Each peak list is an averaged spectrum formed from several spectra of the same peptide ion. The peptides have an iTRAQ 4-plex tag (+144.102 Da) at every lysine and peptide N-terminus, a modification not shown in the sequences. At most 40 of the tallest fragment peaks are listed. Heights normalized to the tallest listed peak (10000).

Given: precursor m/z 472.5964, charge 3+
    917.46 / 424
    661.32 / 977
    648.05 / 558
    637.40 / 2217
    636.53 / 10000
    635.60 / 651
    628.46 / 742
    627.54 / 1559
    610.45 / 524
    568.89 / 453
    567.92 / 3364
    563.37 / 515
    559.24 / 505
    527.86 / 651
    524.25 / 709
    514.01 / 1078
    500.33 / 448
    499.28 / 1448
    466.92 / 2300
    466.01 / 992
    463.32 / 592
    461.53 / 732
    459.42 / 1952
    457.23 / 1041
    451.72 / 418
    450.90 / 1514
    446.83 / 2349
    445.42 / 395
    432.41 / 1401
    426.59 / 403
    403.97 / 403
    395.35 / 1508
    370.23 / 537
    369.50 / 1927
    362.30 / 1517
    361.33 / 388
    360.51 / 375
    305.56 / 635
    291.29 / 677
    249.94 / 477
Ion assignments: {"y1+ +K": 291.29, "y2+ +A": 362.30, "y3+ +H": 499.28, "y4+ +Q": 627.54, "y6++ +HQ": 446.83, "y8++ +LE": 567.92, "b3+ +HLE": 524.25, "b4+ +H": 661.32, "b6+ +QQ": 917.46, "b6++": 459.42, "b7++ +H": 527.86, "b8++ +A": 563.37, "b2+ or b5++": 395.35, "precursor-H2O+++": 466.92, "y3+ M+1": 500.33, "y4+ M+1": 628.46}
ID: HLEHQQHAK 0.99
PTMs: only the fixed ones
Calculated monoisotopic mass: 1414.7673 Da
Intensity explained: 43%
Cleavages seen: 7 of 8

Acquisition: Organism(s): Arabidopsis thaliana. Precursor fragmentation: CID. Fragment m/z values are accurate only to about 0.5.